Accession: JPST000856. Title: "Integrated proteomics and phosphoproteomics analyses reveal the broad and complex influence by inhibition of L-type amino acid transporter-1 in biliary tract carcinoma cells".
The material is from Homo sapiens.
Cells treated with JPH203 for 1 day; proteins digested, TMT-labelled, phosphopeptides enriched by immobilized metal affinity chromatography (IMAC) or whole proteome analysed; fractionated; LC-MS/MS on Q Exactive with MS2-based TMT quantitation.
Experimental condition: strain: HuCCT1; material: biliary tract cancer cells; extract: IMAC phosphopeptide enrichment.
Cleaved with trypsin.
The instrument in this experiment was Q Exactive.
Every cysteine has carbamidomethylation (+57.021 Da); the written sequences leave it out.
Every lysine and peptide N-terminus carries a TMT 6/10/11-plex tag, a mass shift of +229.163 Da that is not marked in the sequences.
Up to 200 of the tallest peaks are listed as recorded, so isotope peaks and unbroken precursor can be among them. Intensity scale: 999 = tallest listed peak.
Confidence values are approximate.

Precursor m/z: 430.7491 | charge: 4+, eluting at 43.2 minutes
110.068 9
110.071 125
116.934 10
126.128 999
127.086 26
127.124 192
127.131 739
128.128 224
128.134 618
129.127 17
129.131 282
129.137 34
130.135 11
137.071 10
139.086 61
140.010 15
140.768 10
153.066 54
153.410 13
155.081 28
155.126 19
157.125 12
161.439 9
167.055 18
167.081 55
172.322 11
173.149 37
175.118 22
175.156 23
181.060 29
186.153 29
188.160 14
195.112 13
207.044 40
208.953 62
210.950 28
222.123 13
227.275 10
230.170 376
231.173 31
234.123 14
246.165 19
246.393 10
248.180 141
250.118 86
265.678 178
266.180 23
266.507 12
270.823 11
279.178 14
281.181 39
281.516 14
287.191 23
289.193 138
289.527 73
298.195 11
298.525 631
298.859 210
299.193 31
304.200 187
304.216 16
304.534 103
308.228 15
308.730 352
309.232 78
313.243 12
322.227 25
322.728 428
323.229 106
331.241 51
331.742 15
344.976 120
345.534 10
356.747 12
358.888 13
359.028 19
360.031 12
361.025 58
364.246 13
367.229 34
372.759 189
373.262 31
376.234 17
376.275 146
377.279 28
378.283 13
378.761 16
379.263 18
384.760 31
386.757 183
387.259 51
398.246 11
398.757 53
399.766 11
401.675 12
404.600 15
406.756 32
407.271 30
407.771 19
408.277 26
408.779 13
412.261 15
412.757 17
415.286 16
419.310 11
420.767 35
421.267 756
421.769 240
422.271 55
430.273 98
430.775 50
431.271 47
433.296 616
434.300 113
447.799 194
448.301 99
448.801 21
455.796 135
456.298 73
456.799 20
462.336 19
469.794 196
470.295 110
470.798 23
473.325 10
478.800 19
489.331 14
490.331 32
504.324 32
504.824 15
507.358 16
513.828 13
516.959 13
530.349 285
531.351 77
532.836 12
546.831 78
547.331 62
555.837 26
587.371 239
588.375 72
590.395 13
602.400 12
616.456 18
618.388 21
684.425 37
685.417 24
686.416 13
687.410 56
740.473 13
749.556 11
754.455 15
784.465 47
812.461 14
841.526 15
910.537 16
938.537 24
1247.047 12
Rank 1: GKQS(ph)PPGPGK (prob. 99%)
Elemental formula: C65[13C]12H130N16[15N]3O22P
Calculated mass: 1718.9689 Da
Intensity explained: 60%
Cleavages seen: 8 of 9
Source protein: Zinc finger protein 217 (ZNF217, O75362)
Taxon: Homo sapiens
Measured neutral mass: 1718.967 Da
Residues the ladder does not order: S4-P5
Explained peaks: 126.128 reporter; 127.086 internal PG-CO; 127.124 reporter; 127.131 reporter; 128.128 reporter; 128.134 reporter; 129.127 reporter; 129.131 reporter; 129.137 reporter; 130.135 reporter; 155.081 internal PG; 195.112 internal PP; 230.170 cleaved tag; 231.173 cleaved tag isotope; 265.678 y3(2+); 266.180 y3(2+) isotope; 287.191 b1; 322.728 b2(2+); 323.229 b2(2+) isotope; 376.275 y1; 377.279 y1 isotope; 378.283 y1 2nd isotope; 386.757 b3(2+); 387.259 b3(2+) isotope; 415.286 y2-H2O; 421.267 b4-H3PO4(2+); 421.769 b4-H3PO4(2+) isotope; 422.271 b4-H3PO4(2+) 2nd isotope; 433.296 y2; 434.300 y2 isotope; 469.794 b5-H3PO4(2+); 470.295 b5-H3PO4(2+) isotope; 470.798 b5-H3PO4(2+) 2nd isotope; 530.349 y3; 531.351 y3 isotope; 546.831 b7-H3PO4(2+); 547.331 b7-H3PO4(2+) isotope; 587.371 y4; 588.375 y4 isotope; 616.456 a2; 684.425 y5; 841.526 b4-H3PO4